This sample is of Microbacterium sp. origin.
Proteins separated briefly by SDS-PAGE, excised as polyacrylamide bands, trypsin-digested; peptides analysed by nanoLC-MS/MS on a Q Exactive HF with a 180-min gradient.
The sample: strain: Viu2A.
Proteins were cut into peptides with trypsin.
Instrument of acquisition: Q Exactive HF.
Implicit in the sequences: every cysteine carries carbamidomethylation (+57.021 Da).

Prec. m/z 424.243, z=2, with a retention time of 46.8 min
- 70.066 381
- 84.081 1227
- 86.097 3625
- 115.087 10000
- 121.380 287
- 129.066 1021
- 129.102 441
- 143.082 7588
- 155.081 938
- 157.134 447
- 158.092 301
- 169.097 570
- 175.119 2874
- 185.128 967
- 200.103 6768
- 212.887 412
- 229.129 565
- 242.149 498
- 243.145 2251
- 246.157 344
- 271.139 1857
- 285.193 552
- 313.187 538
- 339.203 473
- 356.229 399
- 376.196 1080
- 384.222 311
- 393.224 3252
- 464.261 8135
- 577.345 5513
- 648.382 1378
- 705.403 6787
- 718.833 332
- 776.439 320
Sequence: AAGALAFAR
Posterior probability: 99%
Formula: C38H62N12O10
Calculated mass: 846.4712 Da
Explained intensity: 92%
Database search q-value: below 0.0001
Observed mass: 846.471 Da
Residues whose order the peaks leave open: none
Peak identities: 86.097 is immonium L/I; 115.087 is a2; 129.066 is AG internal; 143.082 is b2; 157.134 is AL-28 internal; 158.092 is y1-17; 175.119 is y1; 185.128 is AL internal; 200.103 is b3; 229.129 is y2-17; 242.149 is GAL internal; 243.145 is a4; 246.157 is y2; 271.139 is b4; 313.187 is AGAL internal; 356.229 is a5; 376.196 is y3-17; 384.222 is b5; 393.224 is y3; 464.261 is y4; 577.345 is y5; 648.382 is y6; 705.403 is y7; 776.439 is y8